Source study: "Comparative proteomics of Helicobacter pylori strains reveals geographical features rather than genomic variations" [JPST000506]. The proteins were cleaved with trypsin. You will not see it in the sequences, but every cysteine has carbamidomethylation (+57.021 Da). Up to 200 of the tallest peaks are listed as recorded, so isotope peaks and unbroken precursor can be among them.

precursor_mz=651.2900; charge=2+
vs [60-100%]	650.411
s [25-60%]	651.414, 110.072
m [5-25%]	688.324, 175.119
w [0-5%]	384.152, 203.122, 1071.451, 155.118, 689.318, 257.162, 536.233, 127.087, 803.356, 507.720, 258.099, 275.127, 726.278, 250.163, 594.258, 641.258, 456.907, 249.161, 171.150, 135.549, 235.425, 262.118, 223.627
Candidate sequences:
1) VMGPNDPNMNGR: 0.90
PTMs: none
Elemental formula: C51H84N18O18S2
Monoisotopic mass: 1300.5652 Da
Intensity explained: 15%
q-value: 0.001
Observed mass: 1300.565 Da
Stretches of unproven order: V1-M2, P4-N5, P7-G11
Annotation: y1 at 175.119 | a2 at 203.122 | GPND internal at 384.152 | y9^2+ at 507.720 | y10^2+ at 536.233 | y6 at 688.324 | y7 at 803.356 | y10 at 1071.451